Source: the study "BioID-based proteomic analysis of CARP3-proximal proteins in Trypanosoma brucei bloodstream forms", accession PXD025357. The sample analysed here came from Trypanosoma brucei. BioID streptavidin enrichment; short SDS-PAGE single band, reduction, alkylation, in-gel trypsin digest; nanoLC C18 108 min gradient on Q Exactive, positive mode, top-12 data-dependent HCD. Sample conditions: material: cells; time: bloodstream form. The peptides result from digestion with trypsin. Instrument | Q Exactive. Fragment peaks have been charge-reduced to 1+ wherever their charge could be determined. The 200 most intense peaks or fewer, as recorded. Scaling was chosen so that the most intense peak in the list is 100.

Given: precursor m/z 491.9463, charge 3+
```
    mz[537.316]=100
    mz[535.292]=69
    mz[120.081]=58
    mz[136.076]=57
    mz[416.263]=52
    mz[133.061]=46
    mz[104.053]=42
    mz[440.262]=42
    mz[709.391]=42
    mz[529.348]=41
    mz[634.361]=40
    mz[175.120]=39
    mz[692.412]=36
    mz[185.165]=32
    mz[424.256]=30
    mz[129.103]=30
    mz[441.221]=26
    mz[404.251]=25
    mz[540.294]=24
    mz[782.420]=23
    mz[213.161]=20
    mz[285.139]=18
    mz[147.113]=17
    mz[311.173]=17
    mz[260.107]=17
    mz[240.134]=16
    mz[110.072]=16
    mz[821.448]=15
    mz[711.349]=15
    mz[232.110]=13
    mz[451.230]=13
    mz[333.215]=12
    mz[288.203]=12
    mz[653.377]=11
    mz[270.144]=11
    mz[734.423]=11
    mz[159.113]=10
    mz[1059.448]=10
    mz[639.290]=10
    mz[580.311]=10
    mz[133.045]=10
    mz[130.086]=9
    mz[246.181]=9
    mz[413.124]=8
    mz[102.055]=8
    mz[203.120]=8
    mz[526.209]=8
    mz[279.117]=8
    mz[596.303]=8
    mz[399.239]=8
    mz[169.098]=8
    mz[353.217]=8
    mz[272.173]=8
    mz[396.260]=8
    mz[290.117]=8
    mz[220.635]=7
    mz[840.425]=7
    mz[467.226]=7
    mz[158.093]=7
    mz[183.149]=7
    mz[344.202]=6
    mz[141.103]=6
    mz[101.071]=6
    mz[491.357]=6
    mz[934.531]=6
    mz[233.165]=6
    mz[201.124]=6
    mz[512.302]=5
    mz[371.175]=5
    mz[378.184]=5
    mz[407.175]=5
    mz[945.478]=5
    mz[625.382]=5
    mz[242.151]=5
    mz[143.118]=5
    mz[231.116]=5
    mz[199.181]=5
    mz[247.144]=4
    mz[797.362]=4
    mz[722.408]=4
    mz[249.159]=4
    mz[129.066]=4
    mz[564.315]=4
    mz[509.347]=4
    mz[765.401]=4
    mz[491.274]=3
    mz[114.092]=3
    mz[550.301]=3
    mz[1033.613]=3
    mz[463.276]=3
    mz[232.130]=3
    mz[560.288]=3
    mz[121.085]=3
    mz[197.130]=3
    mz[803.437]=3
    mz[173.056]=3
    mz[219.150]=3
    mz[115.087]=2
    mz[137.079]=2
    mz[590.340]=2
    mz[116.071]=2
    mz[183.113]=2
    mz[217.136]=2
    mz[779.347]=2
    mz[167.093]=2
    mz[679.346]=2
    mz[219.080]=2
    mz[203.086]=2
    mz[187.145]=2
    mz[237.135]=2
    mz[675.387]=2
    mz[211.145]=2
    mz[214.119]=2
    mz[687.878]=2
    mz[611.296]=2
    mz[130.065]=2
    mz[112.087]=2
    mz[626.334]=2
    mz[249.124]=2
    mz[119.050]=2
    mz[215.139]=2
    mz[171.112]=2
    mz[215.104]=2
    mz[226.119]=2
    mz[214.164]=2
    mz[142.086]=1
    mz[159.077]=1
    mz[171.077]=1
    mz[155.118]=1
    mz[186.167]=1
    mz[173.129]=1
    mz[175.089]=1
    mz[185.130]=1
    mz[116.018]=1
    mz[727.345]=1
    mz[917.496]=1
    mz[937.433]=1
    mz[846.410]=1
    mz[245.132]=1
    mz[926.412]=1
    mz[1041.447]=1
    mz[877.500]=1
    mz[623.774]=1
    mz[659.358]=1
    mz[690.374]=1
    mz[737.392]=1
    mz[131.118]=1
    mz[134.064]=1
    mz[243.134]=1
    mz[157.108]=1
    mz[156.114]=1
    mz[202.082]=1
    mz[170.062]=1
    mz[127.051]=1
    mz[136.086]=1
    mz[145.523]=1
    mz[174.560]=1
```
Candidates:
1) VFH[+57.0215]VLEYLQLR, 0.85
Modifications: carbamidomethylation on H3
Precursor error: +2.1 ppm
Intensity explained: 32%
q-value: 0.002
Protein: Sodium stibogluconate resistance protein (Tb07.27E10.660, Q57ZF5)
Residues: 119-129
Neutral mass: 1472.817 Da
Residues whose order the peaks leave open: none
Identified fragments: imm(Q) (101.071), imm(E) (102.055), imm(H) (110.072), imm(R-NH3) (112.087), imm(F) (120.081), imm(F) M+1 (121.085), imm(Y) (136.076), imm(Y) M+1 (137.079), y1-H2O (157.108), y1-NH3 (158.093), y1 (175.120), a2 (219.150), b2 (247.144), y2 (288.203), y3-NH3 (399.239), y3 (416.263), b3 (441.221), a4 (512.302), y4 (529.348), b4 (540.294), a5 (625.382), b5 (653.377), y5-NH3 (675.387), y10++ (687.878), y5 (692.412), b6 (782.420), y6-H2O (803.437), y6 (821.448), y7-NH3 (917.496), y7 (934.531), b7 (945.478), y8 (1033.613)